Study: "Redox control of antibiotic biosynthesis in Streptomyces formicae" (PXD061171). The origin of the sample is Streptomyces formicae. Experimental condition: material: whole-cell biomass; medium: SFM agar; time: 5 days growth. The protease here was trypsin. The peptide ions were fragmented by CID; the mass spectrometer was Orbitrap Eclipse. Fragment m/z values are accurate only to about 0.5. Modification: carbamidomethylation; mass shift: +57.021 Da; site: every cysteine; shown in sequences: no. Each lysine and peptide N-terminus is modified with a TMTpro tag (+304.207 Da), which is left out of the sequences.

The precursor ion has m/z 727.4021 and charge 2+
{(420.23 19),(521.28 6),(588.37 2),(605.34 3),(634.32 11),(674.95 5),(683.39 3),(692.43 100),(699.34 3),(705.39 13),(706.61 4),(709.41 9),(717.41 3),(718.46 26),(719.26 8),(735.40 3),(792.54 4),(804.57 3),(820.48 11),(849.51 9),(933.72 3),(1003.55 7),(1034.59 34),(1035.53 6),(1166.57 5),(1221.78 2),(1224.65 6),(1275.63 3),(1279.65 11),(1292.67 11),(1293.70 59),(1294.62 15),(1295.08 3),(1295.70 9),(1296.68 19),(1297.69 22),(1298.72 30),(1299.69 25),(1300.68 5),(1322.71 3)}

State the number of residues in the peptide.
Peptide length = 11 residues.

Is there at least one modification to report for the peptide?
Negative.

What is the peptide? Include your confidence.
DTITGGPGYIR (confidence 99%)

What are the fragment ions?
420.23 → b1
521.28 → b2
588.37 → y5-NH3
605.34 → y5
634.32 → b3
717.41 → b4-H2O
718.46 → prec-H2O++
735.40 → b4
792.54 → b5
820.48 → y8
849.51 → b6
1003.55 → b8
1034.59 → y10
1035.53 → y10 iso1
1166.57 → b9
1279.65 → b10

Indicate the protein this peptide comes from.
Oligopeptide ABC transporter, periplasmic oligopeptide-binding protein OppA (KY5_5630, A0A291QGG7), residues 156 to 166.

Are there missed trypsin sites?
No, none.

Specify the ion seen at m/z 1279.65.
The m/z 1279.65 peak is b10, meaning the first 10 residues (DTITGGPGYI), charge 1+.